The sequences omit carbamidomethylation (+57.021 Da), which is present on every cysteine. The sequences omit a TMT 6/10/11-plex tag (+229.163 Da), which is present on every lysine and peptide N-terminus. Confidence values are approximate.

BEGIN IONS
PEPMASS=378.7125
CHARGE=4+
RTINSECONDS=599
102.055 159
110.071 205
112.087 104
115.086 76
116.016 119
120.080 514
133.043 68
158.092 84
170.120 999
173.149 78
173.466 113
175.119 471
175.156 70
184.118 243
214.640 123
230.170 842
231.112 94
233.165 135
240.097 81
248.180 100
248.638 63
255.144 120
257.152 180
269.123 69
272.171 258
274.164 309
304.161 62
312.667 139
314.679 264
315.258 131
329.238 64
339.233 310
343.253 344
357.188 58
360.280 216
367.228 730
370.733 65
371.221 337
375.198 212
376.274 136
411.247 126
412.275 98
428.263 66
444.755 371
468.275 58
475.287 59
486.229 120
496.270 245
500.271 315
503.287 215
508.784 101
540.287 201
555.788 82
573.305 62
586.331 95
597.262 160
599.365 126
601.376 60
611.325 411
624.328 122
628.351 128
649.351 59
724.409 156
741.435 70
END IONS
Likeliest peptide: HEQFLAERPR
Assignment confidence: very high, 99%
Theoretical neutral mass: 1510.8207 Da; Precursor error: +0.1 ppm; Share of listed intensity explained: 60%; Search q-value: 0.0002; Source protein: Nucleoporin NUP133 (NUP133, G0S9A7); Residues: 699-708; Precursor neutral mass: 1510.821 Da; Stretches of unproven order: A6-E7
Ion assignments: 230.170 [tag ion] | 367.228 [b1] | 120.080 [F immonium] | 175.119 [y1] | 611.325 [y5-NH3] | 444.755 [y7++] | 371.221 [y6++] | 500.271 [y8-NH3++] | 339.233 [a1] | 314.679 [y5++] | 272.171 [y2] | 496.270 [b2] | 184.118 [b1++] | 110.071 [H immonium] | 540.287 [y4-NH3] | 102.055 [E immonium] | 724.409 [y6-NH3] | 312.667 [b3++] | 628.351 [y5] | 411.247 [y3-NH3] | 214.640 [y3++] | 624.328 [b3] | 255.144 [y2-NH3] | 112.087 [R-NH3 immonium] | 508.784 [y8++] | 158.092 [y1-NH3] | 741.435 [y6] | 248.638 [b2++] | 573.305 [y9++] | 468.275 [a2] | 357.188 [int AER]

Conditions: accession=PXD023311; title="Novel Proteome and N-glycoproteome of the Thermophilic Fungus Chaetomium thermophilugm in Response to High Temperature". The sample originates from Thermochaetoides thermophila. Sample conditions: strain: CGMCC 3.17990; material: mycelium; medium: CCM medium; time: 3 days growth; temperature: 30, 50 and 55 °C mixed in one TMT set; fraction: 3. The protease here was trypsin. The mass spectrometer used was Q Exactive Plus, with HCD as the fragmentation method.